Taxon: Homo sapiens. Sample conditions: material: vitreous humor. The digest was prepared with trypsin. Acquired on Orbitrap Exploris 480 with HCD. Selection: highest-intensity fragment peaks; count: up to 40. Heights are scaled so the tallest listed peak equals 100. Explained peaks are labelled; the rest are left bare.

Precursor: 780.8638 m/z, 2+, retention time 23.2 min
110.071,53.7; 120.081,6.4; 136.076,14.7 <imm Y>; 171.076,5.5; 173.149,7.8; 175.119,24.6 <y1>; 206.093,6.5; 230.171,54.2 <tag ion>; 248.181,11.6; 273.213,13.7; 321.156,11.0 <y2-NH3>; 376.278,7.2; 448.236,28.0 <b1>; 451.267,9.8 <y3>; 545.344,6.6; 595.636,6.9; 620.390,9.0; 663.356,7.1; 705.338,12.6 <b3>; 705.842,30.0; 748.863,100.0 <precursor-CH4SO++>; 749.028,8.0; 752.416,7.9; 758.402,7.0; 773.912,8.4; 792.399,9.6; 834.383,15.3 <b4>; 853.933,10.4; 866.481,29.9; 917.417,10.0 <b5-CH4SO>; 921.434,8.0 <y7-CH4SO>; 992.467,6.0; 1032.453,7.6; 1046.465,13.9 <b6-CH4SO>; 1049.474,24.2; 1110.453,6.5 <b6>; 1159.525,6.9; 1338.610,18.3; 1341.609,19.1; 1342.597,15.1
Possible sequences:
#1 [TMT6plex]-W[Dioxidation]QEEM[Oxidation]ELYR [highly likely, 90%]
Calculated monoisotopic mass: 1559.7129 Da; Mass error: +0.1 ppm; Backbone bonds with an ion: 5 of 8; From protein: Apolipoprotein A-I (APOA1, P02647); Observed mass: 1559.713 Da; Residues the ladder does not order: Q2-E3, M5-E6, L7-Y8